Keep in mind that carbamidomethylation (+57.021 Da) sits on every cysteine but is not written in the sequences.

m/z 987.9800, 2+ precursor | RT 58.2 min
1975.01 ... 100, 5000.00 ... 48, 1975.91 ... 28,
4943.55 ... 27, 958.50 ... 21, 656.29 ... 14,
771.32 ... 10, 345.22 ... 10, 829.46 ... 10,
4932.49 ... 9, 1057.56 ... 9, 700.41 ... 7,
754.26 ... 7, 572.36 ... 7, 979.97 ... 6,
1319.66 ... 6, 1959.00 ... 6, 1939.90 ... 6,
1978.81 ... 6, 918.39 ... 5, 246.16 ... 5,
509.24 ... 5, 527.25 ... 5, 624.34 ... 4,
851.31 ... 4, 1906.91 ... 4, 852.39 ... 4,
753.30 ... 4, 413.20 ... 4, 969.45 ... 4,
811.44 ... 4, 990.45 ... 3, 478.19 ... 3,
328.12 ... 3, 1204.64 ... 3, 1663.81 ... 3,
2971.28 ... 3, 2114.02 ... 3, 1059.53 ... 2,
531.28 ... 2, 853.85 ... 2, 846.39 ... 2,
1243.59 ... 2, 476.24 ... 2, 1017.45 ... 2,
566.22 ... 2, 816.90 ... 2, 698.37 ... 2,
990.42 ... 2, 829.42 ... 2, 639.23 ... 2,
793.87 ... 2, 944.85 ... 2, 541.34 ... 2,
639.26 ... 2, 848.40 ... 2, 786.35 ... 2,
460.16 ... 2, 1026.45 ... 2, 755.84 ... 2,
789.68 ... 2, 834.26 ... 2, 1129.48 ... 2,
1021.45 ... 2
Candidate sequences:
1. (-17.03)-QTISNEDFVEEQNLVAR	confident
PTMs: cyclisation to pyroglutamate on the N-terminus; Chemical formula: C84H131N23O32; Monoisotopic mass: 1973.9330 Da; Intensity explained: 29%; Precursor neutral mass: 1973.945 Da
Labelled peaks: y2 at 246.16 | y3 at 345.22 | b4 at 413.20 | b5-H2O at 509.24 | b5 at 527.25 | y5 at 572.36 | b6-NH3 at 639.26 | b6 at 656.29 | y6 at 700.41 | b7-H2O at 753.30 | b7 at 771.32 | y7-H2O at 811.44 | y7 at 829.46 | b8 at 918.39 | y8 at 958.50 | b9 at 1017.45 | y9 at 1057.56 | b10-NH3 at 1129.48 | y10 at 1204.64 | y11 at 1319.66

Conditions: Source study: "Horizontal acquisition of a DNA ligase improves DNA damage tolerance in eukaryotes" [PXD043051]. Species: Adineta vaga. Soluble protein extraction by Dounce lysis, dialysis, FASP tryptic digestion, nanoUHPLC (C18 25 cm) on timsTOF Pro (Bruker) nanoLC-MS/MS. Sample conditions: material: whole animal soluble protein extract. Protein cleavage by trypsin. Note that the instrument was timsTOF Pro.